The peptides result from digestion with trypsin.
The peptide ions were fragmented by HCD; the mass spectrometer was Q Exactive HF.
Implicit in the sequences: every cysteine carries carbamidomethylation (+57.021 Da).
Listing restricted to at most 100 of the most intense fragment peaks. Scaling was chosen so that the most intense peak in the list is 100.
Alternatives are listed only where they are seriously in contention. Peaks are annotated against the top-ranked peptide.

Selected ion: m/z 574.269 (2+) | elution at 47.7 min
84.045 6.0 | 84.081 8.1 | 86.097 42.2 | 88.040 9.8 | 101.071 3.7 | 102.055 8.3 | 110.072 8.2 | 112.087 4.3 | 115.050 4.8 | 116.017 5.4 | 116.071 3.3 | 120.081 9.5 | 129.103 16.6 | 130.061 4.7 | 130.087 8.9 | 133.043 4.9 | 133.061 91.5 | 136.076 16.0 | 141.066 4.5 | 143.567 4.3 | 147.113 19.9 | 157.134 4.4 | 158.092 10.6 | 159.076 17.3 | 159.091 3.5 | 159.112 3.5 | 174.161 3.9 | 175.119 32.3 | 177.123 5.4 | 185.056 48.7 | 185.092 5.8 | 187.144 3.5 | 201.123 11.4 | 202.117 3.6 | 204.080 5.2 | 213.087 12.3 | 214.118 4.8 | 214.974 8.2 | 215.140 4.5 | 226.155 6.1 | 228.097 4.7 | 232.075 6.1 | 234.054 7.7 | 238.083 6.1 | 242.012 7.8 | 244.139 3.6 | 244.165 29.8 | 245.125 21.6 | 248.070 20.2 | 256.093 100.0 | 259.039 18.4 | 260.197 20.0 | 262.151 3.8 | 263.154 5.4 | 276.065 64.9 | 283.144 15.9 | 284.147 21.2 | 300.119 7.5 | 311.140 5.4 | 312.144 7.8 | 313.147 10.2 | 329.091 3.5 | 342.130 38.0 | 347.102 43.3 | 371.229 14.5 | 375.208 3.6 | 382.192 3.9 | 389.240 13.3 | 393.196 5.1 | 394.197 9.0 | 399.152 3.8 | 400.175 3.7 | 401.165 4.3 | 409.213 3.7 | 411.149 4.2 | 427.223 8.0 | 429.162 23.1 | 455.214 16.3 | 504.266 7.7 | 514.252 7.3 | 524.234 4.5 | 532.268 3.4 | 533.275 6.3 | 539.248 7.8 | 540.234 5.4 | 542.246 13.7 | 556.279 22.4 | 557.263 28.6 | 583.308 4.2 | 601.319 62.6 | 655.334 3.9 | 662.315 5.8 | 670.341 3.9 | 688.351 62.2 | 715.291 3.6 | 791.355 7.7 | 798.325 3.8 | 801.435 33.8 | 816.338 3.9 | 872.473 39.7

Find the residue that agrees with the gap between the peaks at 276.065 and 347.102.
The separation is 71.037, consistent with alanine (A) at residue mass 71.037.

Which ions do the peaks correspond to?
immonium E-18 (84.045); immonium K-17 (84.081); immonium L/I (86.097); a1 (88.040); immonium E (102.055); y1-18 (129.103); y1-17 (130.087); immonium C(cam) (133.043); y1 (147.113); a2 (248.070); y2 (260.197); b2 (276.065); internal-SPD (300.119); b3-18 (329.091); internal-PDE (342.130); b3 (347.102); y3-18 (371.229); y3 (389.240); internal-SPDE (429.162); internal-PDEL (455.214); y4 (504.266); y5-18 (583.308); y5 (601.319); y6-18 (670.341); y6 (688.351); y7 (801.435); y8 (872.473)

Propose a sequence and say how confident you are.
DCALSPDELK (99%)
Likely also present: LM[Oxidation]HMADTIEEGTMPK, 3+, precursor 573.93. Ions: y2 (244.165); y3 (375.208); y5 (533.275); y6 (662.315); b6 (715.291); b7 (816.338)